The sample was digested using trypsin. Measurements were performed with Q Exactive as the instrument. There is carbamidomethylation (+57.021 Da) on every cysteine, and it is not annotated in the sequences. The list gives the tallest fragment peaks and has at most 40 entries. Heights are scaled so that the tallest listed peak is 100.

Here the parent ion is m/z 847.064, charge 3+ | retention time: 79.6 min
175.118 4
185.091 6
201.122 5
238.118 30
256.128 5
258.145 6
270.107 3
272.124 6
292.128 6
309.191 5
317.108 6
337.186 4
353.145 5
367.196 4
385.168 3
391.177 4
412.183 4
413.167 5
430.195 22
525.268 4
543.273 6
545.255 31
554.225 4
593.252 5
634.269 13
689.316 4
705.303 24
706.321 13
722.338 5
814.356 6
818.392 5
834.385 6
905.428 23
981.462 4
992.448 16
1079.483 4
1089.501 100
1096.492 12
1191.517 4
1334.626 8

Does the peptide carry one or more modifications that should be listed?
No reportable modification.

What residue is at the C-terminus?
Lysine [K].

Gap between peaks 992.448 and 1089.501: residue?
Delta = 97.053; match: proline (P) (residue mass 97.053).

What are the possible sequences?
ISNDLYQFDPGTVPSSLANEDEK - 99%

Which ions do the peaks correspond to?
  185.091 int PS
  201.122 b2
  238.118 int PGT-H2O
  256.128 int PGT
  258.145 y2-H2O
  270.107 int DPG
  272.124 int PSS
  292.128 int YQ
  317.108 int SND
  391.177 y3
  412.183 b4-H2O
  413.167 b4-NH3
  430.195 b4
  525.268 b5-H2O
  543.273 b5
  545.255 y10++
  554.225 int YQFD
  634.269 y5
  689.316 b6-NH3
  705.303 y6
  722.338 y14++
  818.392 y7
  834.385 b7
  905.428 y8
  981.462 b8
  992.448 y9
  1079.483 b9-NH3
  1089.501 y10
  1096.492 b9